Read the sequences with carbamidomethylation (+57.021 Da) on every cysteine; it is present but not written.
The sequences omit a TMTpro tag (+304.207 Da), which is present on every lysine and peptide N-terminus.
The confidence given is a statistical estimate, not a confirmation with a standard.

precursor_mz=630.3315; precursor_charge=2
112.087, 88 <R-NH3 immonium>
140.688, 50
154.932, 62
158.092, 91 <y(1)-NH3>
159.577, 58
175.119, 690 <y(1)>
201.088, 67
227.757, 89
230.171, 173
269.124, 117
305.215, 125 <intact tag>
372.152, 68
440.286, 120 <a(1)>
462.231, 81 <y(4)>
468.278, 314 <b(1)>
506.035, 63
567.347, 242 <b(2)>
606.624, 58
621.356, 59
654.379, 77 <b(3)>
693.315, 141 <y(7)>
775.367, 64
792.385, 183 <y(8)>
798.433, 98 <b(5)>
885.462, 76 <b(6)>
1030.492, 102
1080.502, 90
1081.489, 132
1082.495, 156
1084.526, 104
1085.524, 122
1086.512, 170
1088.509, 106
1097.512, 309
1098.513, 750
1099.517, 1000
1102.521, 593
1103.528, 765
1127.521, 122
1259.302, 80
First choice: YVSGSSAER
Match confidence: confident
Mods: only the fixed ones
Monoisotopic mass: 1258.6478 Da
Precursor mass error: +0.5 ppm
Backbone bonds with an ion: 6 of 8
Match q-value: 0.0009
Protein's organism: Homo sapiens
Measured neutral mass: 1258.648 Da
Residues whose order the peaks leave open: G4-S5, A7-E8

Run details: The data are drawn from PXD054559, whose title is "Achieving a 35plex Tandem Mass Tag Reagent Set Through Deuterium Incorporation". This one is from Homo sapiens. The sample: material: cells. Digestion of the proteins employed trypsin. Fragmented using HCD.